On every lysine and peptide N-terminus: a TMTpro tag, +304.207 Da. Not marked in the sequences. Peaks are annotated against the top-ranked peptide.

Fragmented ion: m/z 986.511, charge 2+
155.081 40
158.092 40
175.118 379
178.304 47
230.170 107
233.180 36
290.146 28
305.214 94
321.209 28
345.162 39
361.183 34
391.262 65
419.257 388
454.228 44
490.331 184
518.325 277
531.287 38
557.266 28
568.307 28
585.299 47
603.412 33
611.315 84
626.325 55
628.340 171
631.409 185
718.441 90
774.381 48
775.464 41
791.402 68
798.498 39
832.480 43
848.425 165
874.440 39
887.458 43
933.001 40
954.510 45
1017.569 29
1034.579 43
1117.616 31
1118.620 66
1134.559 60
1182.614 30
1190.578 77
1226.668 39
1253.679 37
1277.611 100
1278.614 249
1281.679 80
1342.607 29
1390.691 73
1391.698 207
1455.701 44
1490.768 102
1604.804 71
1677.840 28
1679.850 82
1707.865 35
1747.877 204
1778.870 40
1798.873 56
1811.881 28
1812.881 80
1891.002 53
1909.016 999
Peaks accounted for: 175.118 = y1 +R; 290.146 = y2 +D; 361.183 = y3 +A; 531.287 = y5 +GI; 628.340 = y6 +P; 791.402 = y7 +Y; 419.257 = b1 +N; 518.325 = b2 +V; 631.409 = b3 +L; 718.441 = b4 +S; 775.464 = b5 +G; 832.480 = b6 +G; 1034.579 = b8 +TT; 158.092 = y1-NH3; 611.315 = y6-NH3; 774.381 = y7-NH3; 874.440 = y8-CH4SO; 1190.578 = y12-CH4SO; 1277.611 = y13-CH4SO; 1390.691 = y14-CH4SO; 1117.616 = b9-CH4SO; 391.262 = a1; 490.331 = a2; 603.412 = a3; 954.510 = parent-CH4SO++; 454.228 = PGIAD internal; 305.214 = whole tag
Putative peptide: NVLSGGTTM(ox)YPGIADR (99%)
Mods: oxidation on M9 | Elemental formula: C78[13C]7H139N21[15N]2O28S | Explained intensity: 45% | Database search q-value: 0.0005

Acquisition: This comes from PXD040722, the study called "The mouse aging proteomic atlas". Organism of origin: Mus musculus. Experimental condition: strain: C57BL/6J; genotype: wild type; mixed in run: ages 6, 15, 24 and 30 months. Protease used: trypsin. MS/MS acquired on Orbitrap Fusion Lumos.